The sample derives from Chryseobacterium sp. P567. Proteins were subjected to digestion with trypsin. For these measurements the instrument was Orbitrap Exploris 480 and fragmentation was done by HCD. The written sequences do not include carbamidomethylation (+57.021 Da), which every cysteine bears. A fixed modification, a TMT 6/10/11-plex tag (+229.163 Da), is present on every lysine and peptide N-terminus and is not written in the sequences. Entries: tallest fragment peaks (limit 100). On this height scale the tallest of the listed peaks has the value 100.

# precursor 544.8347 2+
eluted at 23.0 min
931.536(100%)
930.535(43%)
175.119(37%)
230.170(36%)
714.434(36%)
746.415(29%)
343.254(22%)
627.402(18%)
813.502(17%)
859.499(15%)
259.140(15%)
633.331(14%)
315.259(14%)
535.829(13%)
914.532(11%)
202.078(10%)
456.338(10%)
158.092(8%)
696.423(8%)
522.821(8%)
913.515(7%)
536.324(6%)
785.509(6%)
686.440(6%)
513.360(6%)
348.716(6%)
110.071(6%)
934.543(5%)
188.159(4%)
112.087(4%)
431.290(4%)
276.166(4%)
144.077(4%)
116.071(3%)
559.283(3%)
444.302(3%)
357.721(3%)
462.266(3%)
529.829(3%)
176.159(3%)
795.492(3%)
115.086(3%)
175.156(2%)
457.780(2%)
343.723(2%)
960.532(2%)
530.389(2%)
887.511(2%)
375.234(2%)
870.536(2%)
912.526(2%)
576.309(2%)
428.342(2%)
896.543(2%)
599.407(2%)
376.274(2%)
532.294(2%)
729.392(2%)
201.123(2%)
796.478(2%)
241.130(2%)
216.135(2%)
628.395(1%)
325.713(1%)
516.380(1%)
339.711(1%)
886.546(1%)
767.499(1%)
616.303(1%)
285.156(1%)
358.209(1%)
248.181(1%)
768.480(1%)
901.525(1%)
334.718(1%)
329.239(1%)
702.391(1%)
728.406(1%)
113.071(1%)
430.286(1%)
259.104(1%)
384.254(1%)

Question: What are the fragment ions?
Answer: 112.087 imm(R-NH3); 158.092 y1-NH3; 175.119 y1; 201.123 internal VT; 230.170 whole tag; 259.104 internal GNS; 259.140 y2-NH3; 276.166 y2; 285.156 internal LGN; 315.259 a1; 343.254 b1; 358.209 y3-NH3; 375.234 y3; 428.342 a2; 456.338 b2; 462.266 y4; 513.360 b3; 535.829 prec-H2O++; 536.324 prec-NH3++; 559.283 y5-NH3; 576.309 y5; 599.407 a4; 616.303 y6-NH3; 627.402 b4; 633.331 y6; 686.440 a5; 696.423 b5-H2O; 714.434 b5; 728.406 y7-H2O; 729.392 y7-NH3; 746.415 y7; 785.509 a6; 795.492 b6-H2O; 796.478 b6-NH3; 813.502 b6; 896.543 b7-H2O

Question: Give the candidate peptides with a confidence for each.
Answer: LLGNSVTR
How sure: 99%

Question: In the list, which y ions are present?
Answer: y1, y2, y3, y4, y5, y6 and y7.